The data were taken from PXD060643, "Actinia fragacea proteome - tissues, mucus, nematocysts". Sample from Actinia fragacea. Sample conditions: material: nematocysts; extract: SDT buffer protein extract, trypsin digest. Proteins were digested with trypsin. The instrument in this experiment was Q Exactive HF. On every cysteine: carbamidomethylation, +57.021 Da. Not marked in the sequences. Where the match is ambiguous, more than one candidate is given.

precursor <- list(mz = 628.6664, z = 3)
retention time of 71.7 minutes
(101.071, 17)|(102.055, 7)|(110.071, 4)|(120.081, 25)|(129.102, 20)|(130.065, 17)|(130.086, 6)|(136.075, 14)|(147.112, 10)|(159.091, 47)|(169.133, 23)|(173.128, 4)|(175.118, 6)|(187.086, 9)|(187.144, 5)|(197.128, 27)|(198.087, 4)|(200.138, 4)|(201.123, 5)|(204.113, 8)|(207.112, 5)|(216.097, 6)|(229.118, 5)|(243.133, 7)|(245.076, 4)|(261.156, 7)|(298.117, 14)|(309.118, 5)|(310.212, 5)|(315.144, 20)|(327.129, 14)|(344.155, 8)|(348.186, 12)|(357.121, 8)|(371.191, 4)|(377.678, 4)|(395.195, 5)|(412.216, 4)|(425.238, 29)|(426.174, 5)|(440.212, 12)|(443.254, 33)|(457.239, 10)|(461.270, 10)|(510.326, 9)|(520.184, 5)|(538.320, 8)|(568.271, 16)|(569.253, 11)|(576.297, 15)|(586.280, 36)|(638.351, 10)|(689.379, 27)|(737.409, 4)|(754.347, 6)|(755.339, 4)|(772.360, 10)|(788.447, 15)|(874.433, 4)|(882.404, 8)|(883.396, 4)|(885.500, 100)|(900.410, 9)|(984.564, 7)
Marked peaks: 101.071 a1 | 102.055 E immonium | 129.102 y1-H2O | 130.086 y1-NH3 | 147.112 y1 | 159.091 W immonium | 169.133 int(VP-CO) | 173.128 int(IS-CO) | 197.128 int(VP) | 198.087 b2-H2O | 201.123 int(IS) | 216.097 b2 | 229.118 int(ID) | 243.133 int(LE) | 261.156 y2 | 310.212 int(PVI) | 315.144 int(WQ) | 327.129 b3-NH3 | 344.155 b3 | 348.186 y3 | 371.191 int(QLE) | 425.238 int(PVID) | 440.212 b4-NH3 | 443.254 y8++ | 457.239 b4 | 461.270 y4 | 538.320 int(PVIDI) | 568.271 b5-H2O | 569.253 b5-NH3 | 576.297 y5 | 586.280 b5 | 689.379 y6 | 754.347 b6-H2O | 755.339 b6-NH3 | 772.360 b6 | 788.447 y7 | 882.404 b7-H2O | 883.396 b7-NH3 | 885.500 y8 | 900.410 b7 | 984.564 y9
Top candidate: QSQLEWQVPVIDISNK (very high, 99%)
Elemental formula: C84H134N22O27; Monoisotopic mass: 1882.9789 Da; Precursor mass error: -0.8 ppm; Backbone bonds with an ion: 14 of 15; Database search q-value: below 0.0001; Neutral mass: 1882.977 Da